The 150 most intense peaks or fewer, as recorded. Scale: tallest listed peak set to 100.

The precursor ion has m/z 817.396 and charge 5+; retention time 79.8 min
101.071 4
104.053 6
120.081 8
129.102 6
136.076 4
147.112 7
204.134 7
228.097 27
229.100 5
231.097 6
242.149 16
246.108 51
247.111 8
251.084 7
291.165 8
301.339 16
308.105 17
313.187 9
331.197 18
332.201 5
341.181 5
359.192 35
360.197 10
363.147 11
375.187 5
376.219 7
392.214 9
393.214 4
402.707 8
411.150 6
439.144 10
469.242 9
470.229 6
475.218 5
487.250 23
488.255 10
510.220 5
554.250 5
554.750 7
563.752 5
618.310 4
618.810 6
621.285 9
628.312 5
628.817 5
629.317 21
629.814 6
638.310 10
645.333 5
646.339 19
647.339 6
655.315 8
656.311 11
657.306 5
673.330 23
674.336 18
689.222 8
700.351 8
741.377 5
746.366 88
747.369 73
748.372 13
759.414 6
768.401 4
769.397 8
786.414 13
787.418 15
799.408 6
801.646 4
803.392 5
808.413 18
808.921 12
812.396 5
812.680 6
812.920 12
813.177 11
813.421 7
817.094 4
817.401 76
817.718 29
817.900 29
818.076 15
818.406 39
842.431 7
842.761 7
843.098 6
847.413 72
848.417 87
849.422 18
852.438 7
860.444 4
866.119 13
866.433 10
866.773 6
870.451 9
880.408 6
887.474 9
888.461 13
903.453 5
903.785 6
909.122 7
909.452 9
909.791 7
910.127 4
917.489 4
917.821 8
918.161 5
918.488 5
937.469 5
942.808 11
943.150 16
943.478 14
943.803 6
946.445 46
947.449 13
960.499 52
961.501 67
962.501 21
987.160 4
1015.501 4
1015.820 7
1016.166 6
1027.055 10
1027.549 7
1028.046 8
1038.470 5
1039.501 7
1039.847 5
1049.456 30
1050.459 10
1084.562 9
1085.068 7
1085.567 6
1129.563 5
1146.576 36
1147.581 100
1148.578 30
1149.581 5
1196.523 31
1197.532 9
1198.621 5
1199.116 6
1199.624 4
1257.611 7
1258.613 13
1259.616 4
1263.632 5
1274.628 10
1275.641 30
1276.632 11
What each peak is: 147.112 y1 +K, 646.339 y6, 759.414 y7 +L, 1027.055 y20++, 1084.562 y21++ +D, 1198.621 y23++ +DL, 799.408 y23+++, 842.431 y24+++ +E, 866.119 y25+++ +A, 909.122 y26+++ +E, 942.808 y27+++ +T, 1015.501 y29+++ +SM, 242.149 b2 +LQ, 375.187 b6++, 880.408 b7 +M, 1038.470 b9 +SA, 129.102 y1-H2O, 629.317 y6-NH3, 475.218 b8-H2O++, 554.250 b10-H2O++, 554.750 b10-NH3++, 101.071 immonium Q, 104.053 immonium M, 647.339 y6 isotope, 842.761 y24+++ isotope, 843.098 y24+++ 2nd isotope, 909.452 y26+++ isotope, 909.791 y26+++ 2nd isotope, 910.127 y26+++ 3rd isotope, 943.150 y27+++ isotope, 943.478 y27+++ 2nd isotope, 1027.549 y20++ isotope, 1028.046 y20++ 2nd isotope, 1085.068 y21++ isotope, 1085.567 y21++ 2nd isotope, 1199.116 y23++ isotope, 1199.624 y23++ 2nd isotope
Match: LQQHQNMSASMTEAEDLDGGSLLRQHSSGTLLPVSSEK picked at isotope +1
Posterior probability: 0.80
Other possibilities: none close
Observed mass: 4081.944 Da (M+1 peak)

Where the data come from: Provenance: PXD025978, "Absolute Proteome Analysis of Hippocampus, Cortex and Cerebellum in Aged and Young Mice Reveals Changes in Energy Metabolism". Material from Mus musculus was analysed. Label-free total protein approach proteomics comparing young (1 month) and aged (22 month) mouse brains. Hippocampus, frontal cortex and cerebellum from five animals per age group were analysed to assess age-related changes in energy metabolism and neurotransmission proteins. Sample conditions: strain: C57BL/10J; extract: SDS lysate, MED FASP LysC and trypsin digest. Protease for the digest: trypsin. Measured on Q Exactive HF (HCD).